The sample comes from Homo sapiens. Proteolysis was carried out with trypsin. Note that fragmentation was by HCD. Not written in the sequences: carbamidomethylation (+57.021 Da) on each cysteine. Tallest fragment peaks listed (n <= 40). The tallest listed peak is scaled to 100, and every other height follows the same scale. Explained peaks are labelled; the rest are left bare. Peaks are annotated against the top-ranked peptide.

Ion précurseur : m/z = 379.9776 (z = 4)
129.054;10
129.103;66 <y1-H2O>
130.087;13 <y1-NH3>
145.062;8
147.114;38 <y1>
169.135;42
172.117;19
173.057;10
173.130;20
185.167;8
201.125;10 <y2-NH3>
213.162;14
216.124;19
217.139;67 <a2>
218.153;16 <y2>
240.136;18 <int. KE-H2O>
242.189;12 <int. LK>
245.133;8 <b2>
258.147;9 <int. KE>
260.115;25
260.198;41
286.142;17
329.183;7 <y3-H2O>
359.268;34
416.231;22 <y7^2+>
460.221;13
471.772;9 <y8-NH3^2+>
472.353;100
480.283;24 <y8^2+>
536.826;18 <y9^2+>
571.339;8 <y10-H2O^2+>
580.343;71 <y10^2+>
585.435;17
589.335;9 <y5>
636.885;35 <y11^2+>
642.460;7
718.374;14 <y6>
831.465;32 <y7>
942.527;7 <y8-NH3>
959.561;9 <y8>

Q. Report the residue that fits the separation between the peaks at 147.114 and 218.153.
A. The step is 71.039; alanine (A) has residue mass 71.037 and matches it.

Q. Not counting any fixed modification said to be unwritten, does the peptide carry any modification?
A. No reportable modification.

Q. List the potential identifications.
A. LMLSLKLENKEAK
Estimated confidence: 0.99
Could also be: none close

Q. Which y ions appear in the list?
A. y1, y2, y5, y6, y7, y8, y9, y10 and y11.

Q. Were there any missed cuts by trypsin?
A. 2, namely after K6 and K10.

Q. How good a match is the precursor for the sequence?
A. From the calculated m/z, 379.9746, an error of +7.8 ppm follows.

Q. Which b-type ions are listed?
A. b2.